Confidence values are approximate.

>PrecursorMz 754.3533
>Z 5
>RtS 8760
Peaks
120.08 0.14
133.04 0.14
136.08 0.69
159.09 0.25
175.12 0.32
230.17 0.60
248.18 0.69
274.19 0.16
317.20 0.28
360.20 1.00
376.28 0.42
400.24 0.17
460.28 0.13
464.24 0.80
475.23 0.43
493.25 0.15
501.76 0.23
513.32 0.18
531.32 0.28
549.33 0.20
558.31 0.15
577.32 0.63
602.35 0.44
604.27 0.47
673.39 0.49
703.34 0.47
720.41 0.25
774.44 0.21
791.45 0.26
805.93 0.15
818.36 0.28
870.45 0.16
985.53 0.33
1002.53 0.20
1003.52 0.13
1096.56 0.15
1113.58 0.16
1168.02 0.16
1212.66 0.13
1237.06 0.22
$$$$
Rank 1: [TMT6plex]-SM[Oxidation]LLNYQHHWIVDNM[Oxidation]PVTWC[Carbamidomethyl]YDVEDGQR, 90%
Modified residues: a TMT 6/10/11-plex tag on the N-terminus, oxidation on M2, oxidation on M15 and carbamidomethylation on C20
Molecular formula: C163[13C]4H244N43[15N]O50S3
Calculated mass: 3766.7170 Da
Precursor mass error: +3.5 ppm
Explained intensity: 54%
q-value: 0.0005
Protein: Transmembrane 9 superfamily member 2 (TM9SF2, Q99805)
Organism: Homo sapiens
Observed mass: 3766.730 Da
Annotated peaks:
133.04: imm(C(cam))
136.08: imm(Y)
159.09: imm(W)
175.12: y1
230.17: tag ion
317.20: b1
360.20: y3
400.24: b2-CH4SO
464.24: b2
475.23: y4
513.32: b3-CH4SO
549.33: a3
577.32: b3
604.27: y5
703.34: y6
818.36: y7

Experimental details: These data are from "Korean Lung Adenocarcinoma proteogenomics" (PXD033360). The sample derives from Homo sapiens. Experimental condition: material: lung tissue; clinical group: never-smoker lung adenocarcinoma without EGFR or ALK alteration; extract: tryptic peptides, high-pH reversed-phase fraction, global proteome; fraction: 1. The protein sample was treated with trypsin for digestion. The mass spectrometer used was Q Exactive, with HCD as the fragmentation method.